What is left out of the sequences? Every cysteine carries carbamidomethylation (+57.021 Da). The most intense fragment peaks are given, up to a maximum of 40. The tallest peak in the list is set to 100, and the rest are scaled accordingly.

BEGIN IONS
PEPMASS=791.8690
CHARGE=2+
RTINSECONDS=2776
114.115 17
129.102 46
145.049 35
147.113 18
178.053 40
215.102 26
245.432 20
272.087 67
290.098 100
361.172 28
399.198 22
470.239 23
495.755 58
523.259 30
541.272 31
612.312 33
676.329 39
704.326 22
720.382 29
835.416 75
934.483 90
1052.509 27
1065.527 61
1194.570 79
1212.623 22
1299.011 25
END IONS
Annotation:
147.11	y1 +K
720.38	y7
835.42	y8 +D
934.48	y9 +V
1065.53	y10 +M
1194.57	y11 +E
290.10	b3 +SSD
129.10	y1-H2O
272.09	b3-H2O
215.10	internal DV
What it could be:
#1 SSDVEMVDAEKSSAK: near certain, 99%
Mods: none; Elemental formula: C63H107N17O28S; Mass error: +2.7 ppm; Share of listed intensity explained: 56%; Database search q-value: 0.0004; Observed mass: 1581.723 Da; Residues whose order the peaks leave open: S1-D3, A9-A14

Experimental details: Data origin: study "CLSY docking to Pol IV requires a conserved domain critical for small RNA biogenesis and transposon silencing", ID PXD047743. The sample comes from Arabidopsis thaliana. The sample: material: flowers, immunoprecipitated. Peptides were generated by digestion with trypsin. Instrument used: Q Exactive.